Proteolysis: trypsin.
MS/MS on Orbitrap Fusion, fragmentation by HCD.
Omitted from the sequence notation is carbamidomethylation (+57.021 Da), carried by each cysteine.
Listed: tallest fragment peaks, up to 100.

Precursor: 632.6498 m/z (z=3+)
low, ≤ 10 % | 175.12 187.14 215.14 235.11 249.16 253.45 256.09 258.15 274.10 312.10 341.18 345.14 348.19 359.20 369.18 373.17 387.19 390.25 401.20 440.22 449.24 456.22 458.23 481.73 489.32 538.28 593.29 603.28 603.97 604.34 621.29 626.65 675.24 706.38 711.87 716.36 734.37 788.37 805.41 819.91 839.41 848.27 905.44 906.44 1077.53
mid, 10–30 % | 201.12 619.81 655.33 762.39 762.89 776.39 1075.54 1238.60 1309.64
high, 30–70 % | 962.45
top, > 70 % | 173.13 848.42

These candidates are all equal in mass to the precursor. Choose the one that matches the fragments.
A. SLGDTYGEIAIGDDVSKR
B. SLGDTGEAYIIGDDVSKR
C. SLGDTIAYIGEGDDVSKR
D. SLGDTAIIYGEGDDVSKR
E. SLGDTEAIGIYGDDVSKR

(C)
The b and y ion matches total 12 for A, 12 for B, 20 for C, 17 for D and 12 for E.

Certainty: near certain
Annotation:
m/z 173.13: a2+
m/z 175.12: y1+
m/z 187.14: int TI-CO
m/z 201.12: b2+
m/z 215.14: int TI
m/z 235.11: int AY
m/z 256.09: int GDT-H2O
m/z 258.15: b3+
m/z 274.10: int GDT
m/z 348.19: int IAY
m/z 373.17: b4+
m/z 387.19: int LGDT
m/z 390.25: y3+
m/z 401.20: int DTIA
m/z 481.73: y9++
m/z 489.32: y4+
m/z 538.28: y10++
m/z 604.34: y5+
m/z 619.81: y11++
m/z 626.65: parent-H2O+++
m/z 655.33: y12++
m/z 711.87: y13++
m/z 762.39: y14++
m/z 762.89: y14++ iso1
m/z 776.39: y7+
m/z 819.91: y15++
m/z 839.41: y16-H2O++
m/z 848.42: y16++
m/z 962.45: y9+
m/z 1075.54: y10+
m/z 1238.60: y11+
m/z 1309.64: y12+